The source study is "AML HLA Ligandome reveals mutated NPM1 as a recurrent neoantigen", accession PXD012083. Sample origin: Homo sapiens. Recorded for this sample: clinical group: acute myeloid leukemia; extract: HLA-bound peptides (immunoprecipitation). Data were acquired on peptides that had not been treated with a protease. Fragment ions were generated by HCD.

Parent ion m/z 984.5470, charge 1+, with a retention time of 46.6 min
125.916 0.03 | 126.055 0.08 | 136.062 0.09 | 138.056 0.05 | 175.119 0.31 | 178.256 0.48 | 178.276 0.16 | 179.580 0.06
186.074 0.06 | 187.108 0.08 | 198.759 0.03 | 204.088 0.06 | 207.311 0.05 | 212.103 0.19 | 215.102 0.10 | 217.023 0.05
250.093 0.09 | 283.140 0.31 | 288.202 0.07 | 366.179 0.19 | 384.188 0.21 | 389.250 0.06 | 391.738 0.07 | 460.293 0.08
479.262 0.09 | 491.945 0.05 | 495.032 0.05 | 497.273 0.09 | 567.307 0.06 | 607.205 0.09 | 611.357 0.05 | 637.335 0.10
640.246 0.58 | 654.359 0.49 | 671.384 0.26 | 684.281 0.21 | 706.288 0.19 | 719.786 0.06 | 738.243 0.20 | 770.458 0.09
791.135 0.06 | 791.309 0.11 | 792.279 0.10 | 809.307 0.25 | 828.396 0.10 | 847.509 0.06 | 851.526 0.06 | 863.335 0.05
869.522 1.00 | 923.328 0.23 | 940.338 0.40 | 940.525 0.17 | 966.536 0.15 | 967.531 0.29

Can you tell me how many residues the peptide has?
9 amino acid residues.

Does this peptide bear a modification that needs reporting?
No, nothing to report.

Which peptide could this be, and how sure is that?
DVVPNATIR 0.99

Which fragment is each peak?
175.12 -> y1, 288.20 -> y2, 389.25 -> y3, 460.29 -> y4, 671.38 -> y6, 770.46 -> y7, 869.52 -> y8, 215.10 -> b2, 654.36 -> y6-NH3, 851.53 -> y8-H2O, 187.11 -> a2, 966.54 -> parent-H2O, 967.53 -> parent-NH3, 283.14 -> int PNA, 384.19 -> int PNAT, 497.27 -> int PNATI

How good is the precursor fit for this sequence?
The theoretical value, m/z 984.5473, yields a relative error of -0.3 ppm.

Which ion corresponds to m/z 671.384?
Assignment for m/z 671.384: y6, i.e. the last 6 residues (PNATIR), charge 1+.

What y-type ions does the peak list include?
y1, y2, y3, y4, y6, y7 and y8.